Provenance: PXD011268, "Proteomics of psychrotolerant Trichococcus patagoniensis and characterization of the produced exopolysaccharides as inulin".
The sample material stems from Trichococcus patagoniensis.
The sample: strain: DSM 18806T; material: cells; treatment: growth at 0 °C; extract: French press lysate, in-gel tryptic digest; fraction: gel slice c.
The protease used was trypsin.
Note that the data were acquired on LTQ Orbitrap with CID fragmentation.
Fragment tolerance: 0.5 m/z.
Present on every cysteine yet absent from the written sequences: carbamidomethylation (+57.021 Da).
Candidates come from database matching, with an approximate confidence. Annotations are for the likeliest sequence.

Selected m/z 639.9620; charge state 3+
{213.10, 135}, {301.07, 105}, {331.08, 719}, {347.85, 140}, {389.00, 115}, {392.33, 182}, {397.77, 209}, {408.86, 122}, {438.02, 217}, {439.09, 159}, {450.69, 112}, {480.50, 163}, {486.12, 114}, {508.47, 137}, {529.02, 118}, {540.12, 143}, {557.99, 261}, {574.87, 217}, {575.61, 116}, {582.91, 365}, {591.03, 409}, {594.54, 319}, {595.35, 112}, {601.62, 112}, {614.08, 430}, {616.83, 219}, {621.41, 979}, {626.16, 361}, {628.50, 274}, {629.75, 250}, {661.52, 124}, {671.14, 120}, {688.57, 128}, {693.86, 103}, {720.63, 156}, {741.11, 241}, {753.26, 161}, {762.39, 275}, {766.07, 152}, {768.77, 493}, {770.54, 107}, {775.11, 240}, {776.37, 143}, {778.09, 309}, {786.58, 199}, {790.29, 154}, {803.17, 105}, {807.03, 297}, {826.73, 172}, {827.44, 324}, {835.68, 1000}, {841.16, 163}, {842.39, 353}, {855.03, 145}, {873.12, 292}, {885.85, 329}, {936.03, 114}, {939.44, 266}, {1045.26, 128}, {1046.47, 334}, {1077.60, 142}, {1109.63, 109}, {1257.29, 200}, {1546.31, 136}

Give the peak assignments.
- 661.52: y5
- 331.08: y5(2+)
- 776.37: y6
- 389.00: y6(2+)
- 1077.60: y9
- 574.87: y10(2+)
- 720.63: y12(2+)
- 778.09: y13(2+)
- 835.68: y14(2+)
- 885.85: y15(2+)
- 591.03: y15(3+)
- 807.03: b14(2+)
- 753.26: b6-NH3
- 693.86: b12-H2O(2+)
- 762.39: b13-H2O(2+)

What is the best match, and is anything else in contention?
FTDDYKAGFPDFHAMR, confident, 99%

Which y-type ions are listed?
y5, y6, y9, y10, y12, y13, y14 and y15.

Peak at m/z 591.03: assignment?
At m/z 591.03: y15(3+), corresponding to the last 15 residues (TDDYKAGFPDFHAMR), charge 3+.

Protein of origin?
Ketol-acid reductoisomerase (NADP(+)) (ilvC, A0A2T5IKW6), residues 290 to 305.